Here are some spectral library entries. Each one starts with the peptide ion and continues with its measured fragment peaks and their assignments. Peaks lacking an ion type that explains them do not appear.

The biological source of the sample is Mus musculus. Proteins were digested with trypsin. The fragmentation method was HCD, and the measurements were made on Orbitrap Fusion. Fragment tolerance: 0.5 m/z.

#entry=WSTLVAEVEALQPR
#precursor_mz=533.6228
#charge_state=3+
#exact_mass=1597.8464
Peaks
159.11  22 [W immonium]; 175.10  15 [y1+]; 255.16  17 [y2-NH3+]; 272.22  62 [y2+]; 357.20  13 [b3-H2O+ or y6++]; 383.21  11 [y3-NH3+]
400.25  42 [y3+]; 401.22  16 [y3+ isotope]; 470.26  10 [b4-H2O+]; 488.31  7 [b4+]; 513.32  58 [y4+]; 514.35  22 [y4+ isotope]
584.33  90 [y5+]; 585.32  33 [y5+ isotope]; 587.34  11 [b5+]; 640.35  8 [b6-H2O+]; 658.44  7 [b6+]; 695.45  12 [y6-H2O+]
713.43  100 [y6+]; 714.37  42 [y6+ isotope]; 769.44  9 [b7-H2O+]; 787.40  19 [b7+]; 788.41  11 [b7+ isotope]; 812.50  22 [y7+]
813.40  11 [y7+ isotope]; 868.48  3 [b8-H2O+]; 886.47  5 [b8+]; 887.48  3 [b8+ isotope]; 923.51  3 [y8-H2O+]; 924.48  4 [y8-NH3+]
941.52  6 [y8+]; 942.46  4 [y8+ isotope]; 1012.50  6 [y9+]; 1013.50  4 [y9+ isotope]; 1015.46  3 [b9+]; 1016.41  2 [b9+ isotope]
1086.59  2 [b10+]; 1111.58  2 [y10+]; 1112.60  2 [y10+ isotope]
Conf.: confident

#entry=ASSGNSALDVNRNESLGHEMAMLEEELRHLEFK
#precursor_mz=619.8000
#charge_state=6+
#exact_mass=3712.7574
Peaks
129.09  88 [y1-H2O+]; 131.13  72 [a2+]; 147.02  52 [y1+]; 159.05  75 [b2+]; 228.11  31 [b3-H2O+]; 294.22  94 [y2+]
399.23  17 [b5-H2O+]; 417.17  21 [b5+]; 471.75  36 [y7++]; 486.27  36 [b6-H2O+]; 504.28  35 [b6+]; 536.40  33 [y4+]
558.27  34 [b7-NH3+]; 665.68  84 [y10++]; 681.63  48 [y16+++]; 758.29  100 [b22+++]; 823.26  53 [y13++]; 888.71  64 [y14++]
953.26  80 [y15++]; 1071.53  24 [y8+]; 1200.58  10 [y9+]; 1329.70  9 [y10+]
Conf.: confident

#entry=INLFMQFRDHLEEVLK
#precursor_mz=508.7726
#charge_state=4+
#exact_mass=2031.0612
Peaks
120.22  21 [F immonium]; 129.11  42 [y1-H2O+]; 147.07  24 [y1+]; 200.12  60 [a2+]; 211.13  19 [b2-NH3+]; 228.12  31 [b2+]
260.18  21 [y2+]; 341.08  10 [b3+]; 359.19  13 [y3+]; 472.20  14 [y11+++]; 515.89  32 [y12+++ or b12+++]; 564.63  26 [y13+++]
602.64  29 [y14+++]; 707.61  33 [y11++]; 712.41  64 [y6-H2O+]; 713.38  30 [y6-H2O+ isotope]; 772.78  51 [y12++ or b12++]; 846.73  100 [y13++]
867.52  7 [y7+]; 894.41  6 [b7+]; 1285.65  2 [y10+]; 1286.62  2 [y10+ isotope]
Conf.: confident

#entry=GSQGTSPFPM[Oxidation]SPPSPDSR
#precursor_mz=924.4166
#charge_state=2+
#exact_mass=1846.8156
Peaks
175.21  57 [y1+]; 244.16  54 [y2-H2O+]; 262.20  28 [y2+]; 330.15  24 [b4+]; 431.23  22 [b5+]; 474.26  42 [y4+]
500.24  21 [b6-H2O+]; 518.29  21 [b6+]; 658.34  33 [y6+]; 744.43  35 [b8-H2O+]; 755.38  100 [y7+]; 756.55  50 [y7+ isotope]
842.51  46 [y8+]; 915.35  92 [precursor-H2O++]; 1086.51  81 [y10+]; 1330.67  70 [y12+]; 1331.56  32 [y12+ isotope]
Conf.: confident

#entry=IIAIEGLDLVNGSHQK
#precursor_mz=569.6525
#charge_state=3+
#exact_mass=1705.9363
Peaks
129.10  22 [y1-H2O+]; 199.22  100 [a2+]; 227.17  48 [b2+]; 258.15  19 [y2-NH3+]; 298.16  18 [b3+]; 371.14  14 [y10+++]
412.32  10 [y3+]; 441.65  7 [y8++]; 556.25  11 [y5+]; 584.43  15 [y11++]; 648.75  19 [y12++ or b13++]; 670.36  37 [y6+]
671.38  12 [y6+ isotope]; 705.65  16 [y13++]; 741.13  42 [y14++]; 769.44  29 [y7+]; 825.46  8 [b8+]; 882.46  29 [y8+]
883.47  8 [y8+ isotope]; 938.52  7 [b9+]; 997.53  28 [y9+]; 998.54  16 [y9+ isotope]; 1110.62  6 [y10+]; 1111.52  4 [y10+ isotope]
1167.62  18 [y11+]; 1168.62  13 [y11+ isotope]; 1279.66  3 [y12-NH3+]; 1296.67  11 [y12+]; 1297.68  10 [y12+ isotope]
Conf.: confident